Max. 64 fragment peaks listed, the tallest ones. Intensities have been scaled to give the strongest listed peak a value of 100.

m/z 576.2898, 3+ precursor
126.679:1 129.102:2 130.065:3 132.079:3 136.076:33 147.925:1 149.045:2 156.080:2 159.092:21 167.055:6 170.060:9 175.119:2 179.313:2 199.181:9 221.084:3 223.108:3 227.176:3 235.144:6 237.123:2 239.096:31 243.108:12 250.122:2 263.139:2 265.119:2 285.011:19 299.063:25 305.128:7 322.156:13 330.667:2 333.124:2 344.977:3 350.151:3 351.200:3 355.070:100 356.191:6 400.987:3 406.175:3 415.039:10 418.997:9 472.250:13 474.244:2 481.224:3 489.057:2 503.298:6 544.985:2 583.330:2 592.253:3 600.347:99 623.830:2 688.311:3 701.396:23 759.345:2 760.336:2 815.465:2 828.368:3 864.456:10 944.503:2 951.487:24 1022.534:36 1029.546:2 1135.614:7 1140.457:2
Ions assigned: 503.298 is y4, 600.347 is y5 +P, 701.396 is y6 +T, 351.200 is y6^2+, 864.456 is y7 +Y, 951.487 is y8 +S, 1022.534 is y9 +A, 1135.614 is y10 +I, 350.151 is b2 +WY, 592.253 is b4 +NQ, 129.102 is y1-H2O, 623.830 is y11-NH3^2+, 688.311 is b5-NH3, 759.345 is b6-NH3, 322.156 is a2, 237.123 is int YT-CO, 243.108 is int NQ, 265.119 is int YT, 356.191 is int NQI, 406.175 is int YNQ, 136.076 is Y immonium, 159.092 is W immonium
Best hit: WYNQIASYTPAERK - firm, 99%
Elemental formula: C79H115N21O23 | Precursor error: +0.1 ppm | Share of listed intensity explained: 51% | Bonds covered: 8 of 13 | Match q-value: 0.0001 | Source protein: Elongation factor 1-beta' (LOC113507643, A0A7E5WZM8) | Organism: Trichoplusia ni

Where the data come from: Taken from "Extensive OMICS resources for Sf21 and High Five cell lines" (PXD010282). Species in the dataset: Spodoptera frugiperda and Trichoplusia ni. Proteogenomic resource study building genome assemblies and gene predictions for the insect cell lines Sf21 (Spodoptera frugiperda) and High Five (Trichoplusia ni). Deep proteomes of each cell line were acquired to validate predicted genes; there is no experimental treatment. The sample: strain: High Five; material: cells; extract: tryptic peptides, high pH reversed-phase prefractionated; method: MaxQuant Andromeda peak list, HCD FTMS. The digesting enzyme was trypsin. Peaks come from MaxQuant's processed lists, in which most multiply charged fragments are given as 1+.